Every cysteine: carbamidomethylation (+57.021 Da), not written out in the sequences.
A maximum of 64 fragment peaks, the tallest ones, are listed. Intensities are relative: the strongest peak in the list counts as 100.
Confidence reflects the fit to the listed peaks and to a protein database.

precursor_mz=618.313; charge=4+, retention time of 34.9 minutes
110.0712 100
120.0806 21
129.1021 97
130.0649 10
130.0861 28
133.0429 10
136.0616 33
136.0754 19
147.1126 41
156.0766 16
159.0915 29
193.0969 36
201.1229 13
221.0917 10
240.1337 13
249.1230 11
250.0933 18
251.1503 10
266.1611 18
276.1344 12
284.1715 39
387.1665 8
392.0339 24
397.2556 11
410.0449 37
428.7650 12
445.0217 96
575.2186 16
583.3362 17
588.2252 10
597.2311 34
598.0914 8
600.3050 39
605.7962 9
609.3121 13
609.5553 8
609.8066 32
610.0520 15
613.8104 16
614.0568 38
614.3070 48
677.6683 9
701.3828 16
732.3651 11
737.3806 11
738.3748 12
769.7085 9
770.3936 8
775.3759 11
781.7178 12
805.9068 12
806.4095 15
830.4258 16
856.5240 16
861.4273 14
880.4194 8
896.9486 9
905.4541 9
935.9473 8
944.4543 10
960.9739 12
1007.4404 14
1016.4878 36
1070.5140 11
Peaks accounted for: 147.1126 y1 | 284.1715 y2 | 397.2556 y3 | 583.3362 y4 | 1070.5140 y8 | 737.3806 y10(2+) | 805.9068 y11(2+) | 905.4541 y13(2+) | 738.3748 y16(3+) | 732.3651 b6 | 880.4194 b13(2+) | 944.4543 b14(2+) | 775.3759 b17(3+) | 129.1021 y1-H2O | 130.0861 y1-NH3 | 266.1611 y2-H2O | 861.4273 y12-NH3(2+) | 896.9486 y13-NH3(2+) | 960.9739 y14-NH3(2+) | 240.1337 b2-H2O | 935.9473 b14-NH3(2+) | 613.8104 precursor-H2O(4+) | 614.0568 precursor-NH3(4+) | 110.0712 imm(H) | 120.0806 imm(F) | 133.0429 imm(C(cam)) | 159.0915 imm(W) | 614.3070 precursor-NH3(4+) 13C | 806.4095 y11(2+) 13C
Leading candidate: KEFQQAQHLK[Hex]ACQQWLHK
Confidence in the match: favoured
Competing matches: none close

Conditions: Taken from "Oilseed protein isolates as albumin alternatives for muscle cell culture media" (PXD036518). Recorded for this sample: organism: Brassica napus; material: rapeseed protein isolate; extract: alkaline extraction, acid precipitation, soluble at pH 7.2, ultrafiltration 3 kDa. Protease used: trypsin. Mass spectrometer Orbitrap Exploris 480, fragmentation HCD.